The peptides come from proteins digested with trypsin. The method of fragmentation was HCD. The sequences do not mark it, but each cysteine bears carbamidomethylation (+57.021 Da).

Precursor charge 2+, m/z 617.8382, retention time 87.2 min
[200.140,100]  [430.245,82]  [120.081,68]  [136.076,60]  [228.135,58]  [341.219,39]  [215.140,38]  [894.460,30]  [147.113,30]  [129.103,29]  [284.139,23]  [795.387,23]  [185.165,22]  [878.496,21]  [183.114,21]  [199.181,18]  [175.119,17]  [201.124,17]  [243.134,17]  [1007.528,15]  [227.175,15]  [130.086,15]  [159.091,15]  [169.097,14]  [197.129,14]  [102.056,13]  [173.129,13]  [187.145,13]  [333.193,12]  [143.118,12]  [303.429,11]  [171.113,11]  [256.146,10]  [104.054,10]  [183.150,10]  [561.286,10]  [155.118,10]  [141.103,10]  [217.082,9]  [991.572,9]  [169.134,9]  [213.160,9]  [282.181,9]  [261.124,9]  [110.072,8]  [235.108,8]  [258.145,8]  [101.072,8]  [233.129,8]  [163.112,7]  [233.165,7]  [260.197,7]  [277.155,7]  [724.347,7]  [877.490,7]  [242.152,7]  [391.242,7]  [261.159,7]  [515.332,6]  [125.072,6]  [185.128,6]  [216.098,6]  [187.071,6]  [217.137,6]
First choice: NLLVAYMPWK (99%)
Mods: none
Matched intensity: 57%
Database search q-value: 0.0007
Neutral mass: 1233.662 Da
Order taken from the database: N1-L2
Annotated peaks:
[200.140,100][a2]  [430.245,82][y3]  [120.081,68][unknown]  [136.076,60][immonium Y]  [228.135,58][b2]  [341.219,39][b3]  [215.140,38][unknown]  [894.460,30][y7]  [147.113,30][y1]  [129.103,29][y1-18]  [284.139,23][int(PW)]  [795.387,23][y6]  [185.165,22][int(LV-28)]  [878.496,21][unknown]  [183.114,21][unknown]  [199.181,18][int(LL-28)]  [175.119,17][unknown]  [201.124,17][unknown]  [243.134,17][unknown]  [1007.528,15][unknown]  [227.175,15][int(LL)]  [130.086,15][y1-17]  [159.091,15][immonium W]  [169.097,14][unknown]  [197.129,14][unknown]  [102.056,13][unknown]  [173.129,13][unknown]  [187.145,13][unknown]  [333.193,12][y2]  [143.118,12][int(VA-28)]  [303.429,11][unknown]  [171.113,11][int(VA)]  [256.146,10][int(PW-28)]  [104.054,10][immonium M]  [183.150,10][unknown]  [561.286,10][y4]  [155.118,10][unknown]  [141.103,10][unknown]  [217.082,9][unknown]  [991.572,9][unknown]  [169.134,9][unknown]  [213.160,9][int(LV)]  [282.181,9][unknown]  [261.124,9][unknown]  [110.072,8][unknown]  [235.108,8][int(AY)]  [258.145,8][unknown]  [101.072,8][unknown]  [233.129,8][unknown]  [163.112,7][unknown]  [233.165,7][unknown]  [260.197,7][unknown]  [277.155,7][unknown]  [724.347,7][y5]  [877.490,7][unknown]  [242.152,7][unknown]  [391.242,7][unknown]  [261.159,7][unknown]  [515.332,6][unknown]  [125.072,6][unknown]  [185.128,6][unknown]  [216.098,6][unknown]  [187.071,6][unknown]  [217.137,6][unknown]